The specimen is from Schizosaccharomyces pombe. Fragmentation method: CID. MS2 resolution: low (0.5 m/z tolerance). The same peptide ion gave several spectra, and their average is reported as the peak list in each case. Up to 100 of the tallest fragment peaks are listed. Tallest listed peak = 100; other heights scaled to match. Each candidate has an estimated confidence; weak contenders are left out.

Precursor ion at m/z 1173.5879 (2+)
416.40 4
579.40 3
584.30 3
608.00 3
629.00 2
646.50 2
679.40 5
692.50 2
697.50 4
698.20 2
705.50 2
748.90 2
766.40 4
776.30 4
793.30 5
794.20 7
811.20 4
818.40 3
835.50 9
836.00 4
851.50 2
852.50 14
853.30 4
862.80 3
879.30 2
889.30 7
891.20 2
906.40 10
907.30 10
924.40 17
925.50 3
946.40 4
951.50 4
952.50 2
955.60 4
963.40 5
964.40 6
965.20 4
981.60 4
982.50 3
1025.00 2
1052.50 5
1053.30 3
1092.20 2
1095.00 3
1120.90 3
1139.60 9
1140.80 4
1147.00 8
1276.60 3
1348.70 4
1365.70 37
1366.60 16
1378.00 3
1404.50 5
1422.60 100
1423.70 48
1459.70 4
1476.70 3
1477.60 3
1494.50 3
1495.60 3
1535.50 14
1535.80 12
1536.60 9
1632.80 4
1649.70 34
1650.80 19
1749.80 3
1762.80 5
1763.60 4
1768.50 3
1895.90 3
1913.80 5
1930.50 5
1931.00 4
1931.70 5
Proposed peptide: ASYDFINLGPESTVC[Carbamidomethyl]LYGVIK
Probability: 99%
Mods: carbamidomethylation on C15 | Elemental formula: C107H164N24O33S | Calculated monoisotopic mass: 2345.1613 Da | Matched intensity: 77% | Backbone bonds with an ion: 13 of 20 | Protein's organism: Schizosaccharomyces pombe | Residues whose order the peaks leave open: A1-D4, P10-E11, G18-K21
Interpreted peaks:
| m/z | ion |
|---|---|
| 416.40 | y4 |
| 579.40 | y5 |
| 692.50 | y6 |
| 852.50 | y7 |
| 951.50 | y8 |
| 1052.50 | y9 |
| 1139.60 | y10 |
| 1365.70 | y12 |
| 1422.60 | y13 |
| 1535.50 | y14 |
| 1649.70 | y15 |
| 1762.80 | y16 |
| 955.60 | y17^2 |
| 584.30 | b5 |
| 811.20 | b7 |
| 924.40 | b8 |
| 981.60 | b9 |
| 1494.50 | b14 |
| 1931.00 | b17 |
| 835.50 | y7-17 |
| 1348.70 | y12-17 |
| 1632.80 | y15-17 |
| 679.40 | b6-18 |
| 793.30 | b7-18 |
| 794.20 | b7-17 |
| 906.40 | b8-18 |
| 907.30 | b8-17 |
| 963.40 | b9-18 |
| 964.40 | b9-17 |
| 1276.60 | b12-18 |
| 1476.70 | b14-18 |
| 1477.60 | b14-17 |
| 1749.80 | b16-18 |
| 1913.80 | b17-17 |
| 925.50 | b8 M+1 |
| 952.50 | y8 M+1 |
| 982.50 | b9 M+1 |
| 1053.30 | y9 M+1 |
| 1366.60 | y12 M+1 |
| 1423.70 | y13 M+1 |
| 1495.60 | b14 M+1 |
| 1650.80 | y15 M+1 |